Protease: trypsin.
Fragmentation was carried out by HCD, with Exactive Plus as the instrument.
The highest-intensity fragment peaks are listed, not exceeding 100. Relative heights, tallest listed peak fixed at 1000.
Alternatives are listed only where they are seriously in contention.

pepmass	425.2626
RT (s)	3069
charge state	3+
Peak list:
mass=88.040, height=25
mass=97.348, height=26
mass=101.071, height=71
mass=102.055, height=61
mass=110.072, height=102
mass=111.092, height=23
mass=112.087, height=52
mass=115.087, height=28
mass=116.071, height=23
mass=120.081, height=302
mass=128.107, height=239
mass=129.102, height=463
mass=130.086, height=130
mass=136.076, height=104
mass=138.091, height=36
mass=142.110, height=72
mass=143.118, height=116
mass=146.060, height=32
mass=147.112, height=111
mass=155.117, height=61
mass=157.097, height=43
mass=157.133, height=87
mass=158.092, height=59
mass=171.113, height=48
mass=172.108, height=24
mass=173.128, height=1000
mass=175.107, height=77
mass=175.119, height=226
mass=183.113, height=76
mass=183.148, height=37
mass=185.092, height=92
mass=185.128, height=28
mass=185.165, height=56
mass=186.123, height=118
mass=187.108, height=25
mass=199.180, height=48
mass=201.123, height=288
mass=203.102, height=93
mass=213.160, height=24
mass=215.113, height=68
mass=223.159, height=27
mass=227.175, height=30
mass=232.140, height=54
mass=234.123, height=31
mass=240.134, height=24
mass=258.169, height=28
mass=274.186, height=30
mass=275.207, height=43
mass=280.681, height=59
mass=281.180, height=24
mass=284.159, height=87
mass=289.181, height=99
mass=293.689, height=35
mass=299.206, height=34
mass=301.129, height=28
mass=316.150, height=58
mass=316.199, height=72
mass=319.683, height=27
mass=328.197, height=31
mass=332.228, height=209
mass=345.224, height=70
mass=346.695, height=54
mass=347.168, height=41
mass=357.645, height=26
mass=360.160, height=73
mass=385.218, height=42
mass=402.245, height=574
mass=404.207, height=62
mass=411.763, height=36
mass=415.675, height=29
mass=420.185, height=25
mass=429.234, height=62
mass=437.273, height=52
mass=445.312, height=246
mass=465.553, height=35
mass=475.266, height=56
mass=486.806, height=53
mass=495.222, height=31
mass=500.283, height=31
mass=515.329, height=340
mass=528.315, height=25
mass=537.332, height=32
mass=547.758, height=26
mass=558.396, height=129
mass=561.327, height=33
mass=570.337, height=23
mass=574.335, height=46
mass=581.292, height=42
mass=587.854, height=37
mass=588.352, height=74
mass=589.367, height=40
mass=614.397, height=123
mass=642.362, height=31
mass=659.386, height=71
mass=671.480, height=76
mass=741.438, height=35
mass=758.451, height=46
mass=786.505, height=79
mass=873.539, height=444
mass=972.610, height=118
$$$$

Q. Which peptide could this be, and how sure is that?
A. {"VTTVSDLLLGKK": "very high, 99%"}

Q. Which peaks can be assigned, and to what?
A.
88.040  imm D
129.102  y1-H2O
130.086  y1-NH3
147.112  y1
173.128  a2
183.113  b2-H2O
201.123  b2
223.159  y4^2
275.207  y2
284.159  b3-H2O
299.206  int LGK
316.150  int SDL
332.228  y3
429.234  int SDLL
437.273  y8^2
445.312  y4
486.806  y9^2
537.332  y10^2
558.396  y5
587.854  y11^2
671.480  y6
786.505  y7
873.539  y8
972.610  y9